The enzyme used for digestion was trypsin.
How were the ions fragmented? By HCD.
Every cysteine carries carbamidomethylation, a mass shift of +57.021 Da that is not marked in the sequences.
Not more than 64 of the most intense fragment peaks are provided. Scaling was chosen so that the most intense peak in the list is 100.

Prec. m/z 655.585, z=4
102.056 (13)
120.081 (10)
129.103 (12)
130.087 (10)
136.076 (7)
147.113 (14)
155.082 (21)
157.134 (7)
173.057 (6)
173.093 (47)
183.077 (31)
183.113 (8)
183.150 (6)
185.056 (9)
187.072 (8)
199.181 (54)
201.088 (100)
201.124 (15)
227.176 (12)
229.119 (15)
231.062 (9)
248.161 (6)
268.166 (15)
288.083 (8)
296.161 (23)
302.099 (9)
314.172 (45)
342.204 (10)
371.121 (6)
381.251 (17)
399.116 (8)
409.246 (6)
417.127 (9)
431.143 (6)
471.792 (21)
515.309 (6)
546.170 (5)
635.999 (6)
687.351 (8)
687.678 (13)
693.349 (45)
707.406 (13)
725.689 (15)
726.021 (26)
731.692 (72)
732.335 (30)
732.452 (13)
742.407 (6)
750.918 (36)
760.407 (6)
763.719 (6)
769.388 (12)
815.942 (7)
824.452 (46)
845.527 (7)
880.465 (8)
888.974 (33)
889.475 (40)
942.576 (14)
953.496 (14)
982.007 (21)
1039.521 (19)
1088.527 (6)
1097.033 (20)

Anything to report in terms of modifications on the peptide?
Yes, the peptide carries deamidation on N6.

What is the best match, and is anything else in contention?
EALIDN[+0.9840]GEEFSGRGNSPISQRITK
Estimated probability: 99%

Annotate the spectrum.
102.056 a1; 120.081 F immonium; 129.103 y1-H2O; 130.087 y1-NH3; 147.113 y1; 173.057 N[+0.9840]G internal; 173.093 a2; 183.077 b2-H2O; 183.113 IS-H2O internal; 187.072 GE internal; 199.181 LI-CO internal; 201.088 b2; 201.124 IS internal; 227.176 LI internal; 229.119 ID internal; 231.062 DN[+0.9840] internal; 248.161 y2; 288.083 DN[+0.9840]G internal; 296.161 b3-H2O; 302.099 N[+0.9840]GE internal; 314.172 b3; 342.204 LID internal; 409.246 b4-H2O; 417.127 DN[+0.9840]GE internal; 431.143 N[+0.9840]GEE internal; 471.792 y8²⁺; 515.309 y9²⁺; 635.999 y17³⁺; 693.349 y19³⁺; 707.406 y13²⁺; 731.692 y20³⁺; 742.407 y14-NH3²⁺; 750.918 y14²⁺; 769.388 y21³⁺; 815.942 y15-NH3²⁺; 824.452 y15²⁺; 845.527 y7; 880.465 y16-NH3²⁺; 888.974 y16²⁺; 889.475 y16²⁺ M+1; 942.576 y8; 953.496 y17²⁺; 982.007 y18²⁺; 1039.521 y19²⁺; 1088.527 y20-NH3²⁺; 1097.033 y20²⁺

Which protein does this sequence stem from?
Cytochrome P450 2C8 (CYP2C8, P10632), residues 85 to 108.

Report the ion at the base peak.
m/z 201.088 is b2: the first 2 residues (EA), charge 1+.